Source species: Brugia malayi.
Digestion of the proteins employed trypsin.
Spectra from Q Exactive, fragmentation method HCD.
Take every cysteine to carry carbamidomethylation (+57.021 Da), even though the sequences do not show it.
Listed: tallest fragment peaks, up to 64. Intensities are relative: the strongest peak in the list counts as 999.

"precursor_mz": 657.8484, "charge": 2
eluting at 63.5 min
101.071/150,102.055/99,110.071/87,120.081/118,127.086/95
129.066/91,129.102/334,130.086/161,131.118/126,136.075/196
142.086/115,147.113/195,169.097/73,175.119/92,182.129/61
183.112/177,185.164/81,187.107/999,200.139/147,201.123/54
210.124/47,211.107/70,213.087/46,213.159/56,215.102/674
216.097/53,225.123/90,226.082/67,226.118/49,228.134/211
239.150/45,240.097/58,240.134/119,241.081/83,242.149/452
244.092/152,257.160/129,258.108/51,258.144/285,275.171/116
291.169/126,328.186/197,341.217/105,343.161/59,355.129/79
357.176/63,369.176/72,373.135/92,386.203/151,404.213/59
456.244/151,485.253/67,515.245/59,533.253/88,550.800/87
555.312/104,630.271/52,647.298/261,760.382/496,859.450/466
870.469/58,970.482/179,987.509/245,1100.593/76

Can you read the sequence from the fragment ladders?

The neutral mass is 1313.682 Da for the 2+ precursor at m/z 657.8484.

Beginning at water plus a proton (19.018), read the y ions from the C-terminus:
y1 147.113: +128.095 = K
y2 275.171: +128.058 = Q
y3 404.213: +129.042 = E
y4 533.253: +129.040 = E
y5 647.298: +114.045 = N
y6 760.382: +113.084 = L/I
y7 859.450: +99.068 = V
y8 987.509: +128.059 = Q
y9 1100.593: +113.084 = L/I
Whole peptide (MH+) minus the last y ion: 214.10 = possibly D + V (order not shown)

b series, N-terminal end first, starting from the mass of a proton (1.007):
b2 215.102: +214.095 = possibly D + V (order not shown)
b3 328.186: +113.084 = L/I
b4 456.244: +128.058 = Q
b5 555.312: +99.068 = V

What the steps support is [214.095 Da]LQVLNEEQK; they leave the rest open. Mass does not tell L from I, so L stands for either.

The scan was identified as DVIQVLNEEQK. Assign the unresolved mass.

- DV: calculated 214.095, observed 214.095
Its calculated mass is 1313.683 Da, and the precursor gives 1313.682.

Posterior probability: 0.99
Ions assigned: 147.113: y1, 275.171: y2, 404.213: y3, 533.253: y4, 647.298: y5, 760.382: y6, 859.450: y7, 987.509: y8, 1100.593: y9, 550.800: y9²⁺, 215.102: b2, 328.186: b3, 456.244: b4, 555.312: b5, 129.102: y1-H2O, 130.086: y1-NH3, 257.160: y2-H2O, 258.144: y2-NH3, 386.203: y3-H2O, 515.245: y4-H2O, 630.271: y5-NH3, 970.482: y8-NH3, 485.253: y8-H2O²⁺, 187.107: a2, 185.164: VI-CO internal, 200.139: QV-CO internal, 213.159: VI internal, 216.097: NE-CO internal, 226.082: NE-H2O internal, 228.134: QV internal, 240.097: EQ-H2O internal, 242.149: IQ internal, 244.092: NE internal, 258.108: EQ internal, 341.217: VIQ internal, 357.176: LNE internal, 373.135: NEE internal, 101.071: Q immonium, 102.055: E immonium